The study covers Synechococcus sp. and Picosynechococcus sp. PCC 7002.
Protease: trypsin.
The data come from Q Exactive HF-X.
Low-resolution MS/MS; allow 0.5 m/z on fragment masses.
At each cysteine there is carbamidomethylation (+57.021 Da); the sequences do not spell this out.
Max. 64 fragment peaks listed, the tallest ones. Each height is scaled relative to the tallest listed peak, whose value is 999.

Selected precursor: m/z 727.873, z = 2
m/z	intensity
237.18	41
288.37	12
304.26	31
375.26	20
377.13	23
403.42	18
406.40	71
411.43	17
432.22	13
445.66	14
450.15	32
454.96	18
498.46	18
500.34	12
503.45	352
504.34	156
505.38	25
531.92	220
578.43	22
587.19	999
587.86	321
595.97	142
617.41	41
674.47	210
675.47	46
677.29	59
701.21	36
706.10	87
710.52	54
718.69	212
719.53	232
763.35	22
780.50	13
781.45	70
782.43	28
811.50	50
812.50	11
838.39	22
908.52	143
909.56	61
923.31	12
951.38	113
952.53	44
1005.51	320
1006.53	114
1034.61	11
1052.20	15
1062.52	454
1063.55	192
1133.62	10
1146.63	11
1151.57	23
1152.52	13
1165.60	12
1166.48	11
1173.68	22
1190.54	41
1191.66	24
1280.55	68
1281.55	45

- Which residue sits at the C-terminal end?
  Arginine (R).

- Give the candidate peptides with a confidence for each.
  TYQGPPHGITVER (0.99)

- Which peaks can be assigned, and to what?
  y2 304.26 | y5 617.41 | y6 674.47 | y7 811.50 | y7^2+ 406.40 | y8 908.52 | y9 1005.51 | y9^2+ 503.45 | y10 1062.52 | y10^2+ 531.92 | y11 1190.54 | y11^2+ 595.97 | y12^2+ 677.29 | b4 450.15 | b7 781.45 | b8 838.39 | b9 951.38 | b11 1151.57 | b12 1280.55 | y11-NH3 1173.68 | b3-H2O 375.26 | b7-H2O 763.35 | a2 237.18 | prec-H2O^2+ 718.69 | y6 M+1 675.47 | b7 M+1 782.43 | y7 M+1 812.50 | y8 M+1 909.56 | b9 M+1 952.53 | y9 M+1 1006.53 | y10 M+1 1063.55 | b11 M+1 1152.52 | y11 M+1 1191.66 | b12 M+1 1281.55